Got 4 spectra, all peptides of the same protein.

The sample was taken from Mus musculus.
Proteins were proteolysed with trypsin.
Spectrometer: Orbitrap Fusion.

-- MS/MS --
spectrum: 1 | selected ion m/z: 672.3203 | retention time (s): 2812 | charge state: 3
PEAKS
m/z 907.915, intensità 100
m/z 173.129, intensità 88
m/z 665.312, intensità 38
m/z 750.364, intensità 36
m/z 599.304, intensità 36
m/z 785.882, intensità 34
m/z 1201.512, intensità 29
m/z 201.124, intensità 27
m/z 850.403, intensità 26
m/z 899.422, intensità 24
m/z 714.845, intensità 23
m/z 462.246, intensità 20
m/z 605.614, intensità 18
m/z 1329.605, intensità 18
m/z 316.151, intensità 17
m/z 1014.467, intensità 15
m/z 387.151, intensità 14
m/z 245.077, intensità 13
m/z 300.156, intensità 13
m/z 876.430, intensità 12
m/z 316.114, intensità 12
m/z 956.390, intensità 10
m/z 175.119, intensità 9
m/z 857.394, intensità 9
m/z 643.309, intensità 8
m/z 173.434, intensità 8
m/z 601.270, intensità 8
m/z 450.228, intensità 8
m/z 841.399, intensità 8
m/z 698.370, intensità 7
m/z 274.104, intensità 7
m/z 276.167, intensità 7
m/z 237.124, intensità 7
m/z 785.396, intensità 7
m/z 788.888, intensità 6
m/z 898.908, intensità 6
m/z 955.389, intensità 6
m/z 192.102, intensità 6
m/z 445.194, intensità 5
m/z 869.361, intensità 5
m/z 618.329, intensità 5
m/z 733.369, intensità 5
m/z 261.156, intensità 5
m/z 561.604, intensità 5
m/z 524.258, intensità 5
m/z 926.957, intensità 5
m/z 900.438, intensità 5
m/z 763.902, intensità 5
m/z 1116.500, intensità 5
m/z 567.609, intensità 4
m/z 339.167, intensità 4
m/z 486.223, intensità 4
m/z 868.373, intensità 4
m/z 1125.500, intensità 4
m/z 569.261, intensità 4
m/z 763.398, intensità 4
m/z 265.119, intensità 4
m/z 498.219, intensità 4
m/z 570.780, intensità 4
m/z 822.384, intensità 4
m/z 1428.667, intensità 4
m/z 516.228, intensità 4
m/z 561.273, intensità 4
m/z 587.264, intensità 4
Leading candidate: SLDEEAVKEDNSVHWTR
Confidence: highly likely, 95%
Alternatives: SLDEAEVKEDNSVHWTR (less likely, 5%)
Two adjacent residues could be the other way round.
Explained peaks (top candidate): 175.119: y1 | 276.167: y2 | 462.246: y3 | 599.304: y4 | 300.156: y4(2+) | 698.370: y5 | 785.396: y6 | 450.228: y7(2+) | 1014.467: y8 | 785.882: y13(2+) | 850.403: y14(2+) | 907.915: y15(2+) | 605.614: y15(3+) | 643.309: y16(3+) | 201.124: b2 | 316.151: b3 | 445.194: b4 | 1116.500: b10 | 1125.500: y9-18 | 841.399: y14-18(2+) | 898.908: y15-18(2+) | 173.129: a2 | 245.077: int(DE) | 524.258: int(VHWT)

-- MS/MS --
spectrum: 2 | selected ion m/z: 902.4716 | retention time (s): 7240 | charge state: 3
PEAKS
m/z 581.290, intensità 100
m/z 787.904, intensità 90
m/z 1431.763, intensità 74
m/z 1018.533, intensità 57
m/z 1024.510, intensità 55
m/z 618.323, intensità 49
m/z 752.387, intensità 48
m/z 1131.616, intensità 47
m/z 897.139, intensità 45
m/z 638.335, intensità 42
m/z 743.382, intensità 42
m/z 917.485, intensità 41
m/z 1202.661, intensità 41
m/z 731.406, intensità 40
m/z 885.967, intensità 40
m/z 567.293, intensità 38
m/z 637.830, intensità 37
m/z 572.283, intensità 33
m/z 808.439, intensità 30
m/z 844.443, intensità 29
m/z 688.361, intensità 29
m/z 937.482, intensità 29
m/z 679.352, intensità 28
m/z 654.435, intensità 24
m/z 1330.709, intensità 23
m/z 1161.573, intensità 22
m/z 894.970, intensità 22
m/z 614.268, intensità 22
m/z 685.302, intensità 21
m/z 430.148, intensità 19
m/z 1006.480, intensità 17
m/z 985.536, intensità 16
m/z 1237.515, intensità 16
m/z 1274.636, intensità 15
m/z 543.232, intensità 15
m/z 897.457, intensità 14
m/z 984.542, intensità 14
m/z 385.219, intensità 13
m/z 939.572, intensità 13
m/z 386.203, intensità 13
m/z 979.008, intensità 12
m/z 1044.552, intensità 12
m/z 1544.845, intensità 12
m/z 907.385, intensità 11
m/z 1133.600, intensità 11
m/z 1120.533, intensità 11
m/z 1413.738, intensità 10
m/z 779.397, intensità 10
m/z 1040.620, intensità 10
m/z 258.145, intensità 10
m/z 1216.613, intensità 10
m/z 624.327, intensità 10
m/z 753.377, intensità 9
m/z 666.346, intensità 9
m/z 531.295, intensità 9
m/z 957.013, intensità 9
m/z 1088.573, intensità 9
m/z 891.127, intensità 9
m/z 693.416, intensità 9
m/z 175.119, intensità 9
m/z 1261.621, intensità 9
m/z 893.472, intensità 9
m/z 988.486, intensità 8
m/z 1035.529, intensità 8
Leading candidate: RYIFIDESHITQALTWLSQQQK
Confidence: almost certain, 99%
Alternatives: -
Explained peaks: 531.295: y4 | 618.323: y5 | 731.406: y6 | 917.485: y7 | 1018.533: y8 | 1131.616: y9 | 1202.661: y10 | 1330.709: y11 | 1431.763: y12 | 1544.845: y13 | 693.416: b5 | 808.439: b6 | 937.482: b7 | 1024.510: b8 | 1161.573: b9 | 581.290: b9(2+) | 637.830: b10(2+) | 688.361: b11(2+) | 752.387: b12(2+) | 787.904: b13(2+) | 844.443: b14(2+) | 894.970: b15(2+) | 1044.552: b17(2+) | 258.145: y2-17 | 385.219: y3-18 | 386.203: y3-17 | 1413.738: y12-18 | 572.283: b9-18(2+) | 679.352: b11-18(2+) | 743.382: b12-18(2+) | 779.397: b13-17(2+) | 885.967: b15-18(2+) | 979.008: b16-18(2+) | 638.335: b10(2+) M+1

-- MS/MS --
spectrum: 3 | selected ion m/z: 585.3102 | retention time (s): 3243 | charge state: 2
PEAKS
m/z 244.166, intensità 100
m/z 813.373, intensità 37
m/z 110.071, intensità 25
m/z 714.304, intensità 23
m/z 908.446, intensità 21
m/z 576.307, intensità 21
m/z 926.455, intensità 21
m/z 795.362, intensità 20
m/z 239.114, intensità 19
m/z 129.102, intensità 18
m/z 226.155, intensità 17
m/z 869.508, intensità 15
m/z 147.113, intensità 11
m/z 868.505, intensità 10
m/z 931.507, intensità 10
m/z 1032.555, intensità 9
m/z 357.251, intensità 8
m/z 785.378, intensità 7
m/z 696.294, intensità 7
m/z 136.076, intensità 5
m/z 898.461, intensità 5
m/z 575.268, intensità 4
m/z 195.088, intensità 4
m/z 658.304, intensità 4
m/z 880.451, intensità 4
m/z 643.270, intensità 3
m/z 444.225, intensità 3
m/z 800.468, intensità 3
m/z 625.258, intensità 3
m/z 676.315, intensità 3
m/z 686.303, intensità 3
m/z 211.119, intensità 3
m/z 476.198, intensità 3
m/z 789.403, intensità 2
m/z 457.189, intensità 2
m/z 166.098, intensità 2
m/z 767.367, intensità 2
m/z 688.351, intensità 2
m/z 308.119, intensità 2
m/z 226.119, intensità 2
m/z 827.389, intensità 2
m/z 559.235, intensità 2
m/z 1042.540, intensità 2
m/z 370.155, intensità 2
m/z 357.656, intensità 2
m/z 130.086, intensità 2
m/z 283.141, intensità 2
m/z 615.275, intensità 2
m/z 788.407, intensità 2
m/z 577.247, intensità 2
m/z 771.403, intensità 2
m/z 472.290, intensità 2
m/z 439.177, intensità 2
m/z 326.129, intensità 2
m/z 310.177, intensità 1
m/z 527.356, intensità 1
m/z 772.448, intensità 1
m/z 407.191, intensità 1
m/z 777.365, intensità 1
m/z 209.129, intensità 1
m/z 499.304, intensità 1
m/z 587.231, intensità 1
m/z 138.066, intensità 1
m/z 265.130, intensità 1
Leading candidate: HTMSWAVIPK
Confidence: almost certain, 99%
Alternatives: -
Explained peaks: 147.113: y1 | 244.166: y2 | 357.251: y3 | 527.356: y5 | 800.468: y7 | 931.507: y8 | 1032.555: y9 | 239.114: b2 | 370.155: b3 | 457.189: b4 | 643.270: b5 | 714.304: b6 | 357.656: b6(2+) | 813.373: b7 | 407.191: b7(2+) | 926.455: b8 | 129.102: y1-18 | 130.086: y1-17 | 226.155: y2-18 | 439.177: b4-18 | 625.258: b5-18 | 696.294: b6-18 | 795.362: b7-18 | 908.446: b8-18 | 211.119: a2 | 615.275: a5 | 686.303: a6 | 785.378: a7 | 898.461: a8 | 576.307: p-18(2+) | 444.225: int(SWAV) | 476.198: int(MSWA) | 110.071: imm(H)

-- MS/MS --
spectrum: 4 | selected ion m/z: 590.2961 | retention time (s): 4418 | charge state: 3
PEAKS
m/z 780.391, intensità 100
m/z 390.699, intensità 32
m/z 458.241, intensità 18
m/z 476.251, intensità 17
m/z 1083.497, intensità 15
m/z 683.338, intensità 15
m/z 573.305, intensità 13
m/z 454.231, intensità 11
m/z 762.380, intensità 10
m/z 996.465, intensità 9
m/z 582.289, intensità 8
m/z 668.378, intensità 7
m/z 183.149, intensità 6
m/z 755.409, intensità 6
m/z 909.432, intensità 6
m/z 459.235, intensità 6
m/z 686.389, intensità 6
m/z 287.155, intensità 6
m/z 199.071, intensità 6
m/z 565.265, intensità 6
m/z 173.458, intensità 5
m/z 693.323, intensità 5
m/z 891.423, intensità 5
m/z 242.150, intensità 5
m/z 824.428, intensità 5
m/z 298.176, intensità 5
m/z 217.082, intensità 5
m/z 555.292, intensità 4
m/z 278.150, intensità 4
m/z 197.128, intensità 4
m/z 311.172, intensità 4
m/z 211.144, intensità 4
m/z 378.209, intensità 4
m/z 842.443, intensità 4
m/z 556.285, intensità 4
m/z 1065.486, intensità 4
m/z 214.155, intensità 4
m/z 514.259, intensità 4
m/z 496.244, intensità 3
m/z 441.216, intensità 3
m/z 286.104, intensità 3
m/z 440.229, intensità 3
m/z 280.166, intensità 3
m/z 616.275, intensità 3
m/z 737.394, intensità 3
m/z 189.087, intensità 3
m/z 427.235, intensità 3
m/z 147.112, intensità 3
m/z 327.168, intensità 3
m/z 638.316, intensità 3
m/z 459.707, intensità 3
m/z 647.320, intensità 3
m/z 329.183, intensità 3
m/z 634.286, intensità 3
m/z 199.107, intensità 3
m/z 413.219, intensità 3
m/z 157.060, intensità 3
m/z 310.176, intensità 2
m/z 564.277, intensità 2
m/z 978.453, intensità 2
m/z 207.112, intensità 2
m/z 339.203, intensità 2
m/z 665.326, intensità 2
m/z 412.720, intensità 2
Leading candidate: QLSFPLSSEPTQGSYK
Confidence: almost certain, 99%
Alternatives: -
Explained peaks: 147.112: y1 | 310.176: y2 | 199.107: y3(2+) | 454.231: y4 | 582.289: y5 | 683.338: y6 | 780.391: y7 | 390.699: y7(2+) | 909.432: y8 | 996.465: y9 | 1083.497: y10 | 647.320: y12(2+) | 242.150: b2 | 329.183: b3 | 476.251: b4 | 573.305: b5 | 686.389: b6 | 564.277: y5-18 | 565.265: y5-17 | 665.326: y6-18 | 762.380: y7-18 | 891.423: y8-18 | 978.453: y9-18 | 1065.486: y10-18 | 638.316: y12-18(2+) | 311.172: b3-18 | 458.241: b4-18 | 555.292: b5-18 | 668.378: b6-18 | 755.409: b7-18 | 842.443: b8-18 | 214.155: a2 | 183.149: int(PL-28) | 189.087: int(SE-28) | 199.071: int(SE-18) | 211.144: int(PL) | 217.082: int(SE) | 280.166: int(PLS-18) | 298.176: int(PLS) | 327.168: int(PTQ) | 514.259: int(PLSSE) | 634.286: int(PTQGSY)

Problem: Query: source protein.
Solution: Alpha-2-macroglobulin-P (A2m, Q6GQT1).

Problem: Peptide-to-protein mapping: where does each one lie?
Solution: QLSFPLSSEPTQGSYK (195-210), HTMSWAVIPK (854-863), RYIFIDESHITQALTWLSQQQK (1054-1075), SLDEEAVKEDNSVHWTR (1169-1185).

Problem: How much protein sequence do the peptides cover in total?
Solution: The sequence coverage is 65 of 1474 residues, equal to 4%.